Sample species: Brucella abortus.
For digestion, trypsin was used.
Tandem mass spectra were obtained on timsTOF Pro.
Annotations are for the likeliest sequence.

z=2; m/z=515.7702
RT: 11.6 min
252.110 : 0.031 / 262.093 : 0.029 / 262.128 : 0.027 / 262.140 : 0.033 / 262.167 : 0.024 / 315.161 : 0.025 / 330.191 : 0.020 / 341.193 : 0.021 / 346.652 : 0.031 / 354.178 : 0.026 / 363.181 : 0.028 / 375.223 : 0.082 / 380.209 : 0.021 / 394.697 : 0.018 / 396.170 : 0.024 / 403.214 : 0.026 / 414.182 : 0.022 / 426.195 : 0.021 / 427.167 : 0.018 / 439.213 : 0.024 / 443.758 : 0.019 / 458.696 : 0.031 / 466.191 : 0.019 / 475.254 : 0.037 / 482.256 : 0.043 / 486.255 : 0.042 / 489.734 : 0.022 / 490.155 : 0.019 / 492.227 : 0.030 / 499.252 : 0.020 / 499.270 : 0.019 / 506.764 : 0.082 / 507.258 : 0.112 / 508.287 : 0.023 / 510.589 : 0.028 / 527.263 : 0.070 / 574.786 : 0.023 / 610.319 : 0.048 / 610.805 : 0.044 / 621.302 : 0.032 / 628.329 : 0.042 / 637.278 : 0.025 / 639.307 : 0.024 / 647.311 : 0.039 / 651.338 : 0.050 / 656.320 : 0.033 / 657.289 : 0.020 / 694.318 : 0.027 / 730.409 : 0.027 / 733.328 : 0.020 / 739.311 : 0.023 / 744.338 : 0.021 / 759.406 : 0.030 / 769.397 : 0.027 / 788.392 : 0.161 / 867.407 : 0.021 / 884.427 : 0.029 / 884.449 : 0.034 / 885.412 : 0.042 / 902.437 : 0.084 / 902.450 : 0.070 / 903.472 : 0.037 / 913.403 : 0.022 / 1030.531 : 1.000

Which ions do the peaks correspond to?
262.140 is y2, 375.223 is y3, 651.338 is y5, 788.392 is y6, 394.697 is y6^2, 902.437 is y7, 380.209 is b3, 527.263 is b4, 656.320 is b5, 769.397 is b6, 884.427 is b7, 486.255 is y4-H2O, 885.412 is y7-NH3, 363.181 is b3-NH3, 867.407 is b7-NH3, 506.764 is precursor-H2O^2, 507.258 is precursor-NH3^2, 1030.531 is precursor

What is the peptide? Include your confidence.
{"KNHFELDK": "99%"}

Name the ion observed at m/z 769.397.
m/z 769.397 is due to b6, that is, the first 6 residues (KNHFEL), charge 1+.

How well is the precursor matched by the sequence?
Theoretical m/z = 515.7694, thus error = +1.5 ppm.

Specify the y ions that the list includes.
y2, y3, y5, y6 and y7.